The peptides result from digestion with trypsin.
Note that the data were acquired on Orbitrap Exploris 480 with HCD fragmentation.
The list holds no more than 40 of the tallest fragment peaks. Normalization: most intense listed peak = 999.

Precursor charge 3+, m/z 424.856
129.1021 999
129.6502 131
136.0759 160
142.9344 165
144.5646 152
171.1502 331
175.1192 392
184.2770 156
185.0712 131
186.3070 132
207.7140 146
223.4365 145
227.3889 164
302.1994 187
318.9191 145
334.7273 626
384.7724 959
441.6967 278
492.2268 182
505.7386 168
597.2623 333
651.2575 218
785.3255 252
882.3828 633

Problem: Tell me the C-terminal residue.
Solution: R, that is, arginine.

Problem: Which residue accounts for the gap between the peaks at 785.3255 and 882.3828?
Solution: The residue mass of proline (P) is 97.0528, which matches the gap of 97.0573.

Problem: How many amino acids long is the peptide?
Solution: Residues: 11.

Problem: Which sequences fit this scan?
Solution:
#1 MMKPGMGSYDR (99%)

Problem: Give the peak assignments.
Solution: 175.1192 y(1) | 597.2623 y(5) | 785.3255 y(7) | 882.3828 y(8) | 441.6967 y(8)(2+) | 505.7386 y(9)(2+) | 136.0759 imm Y

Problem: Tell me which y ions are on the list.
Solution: y1, y5, y7, y8 and y9.

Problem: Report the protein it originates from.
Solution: UPF0313 protein YgiQ (ygiQ, Q8XBS7, Escherichia coli), residues 535 to 545.

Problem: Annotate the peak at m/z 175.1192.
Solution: The annotation at m/z 175.1192 is y(1), which stands for the last residue (R), charge 1+.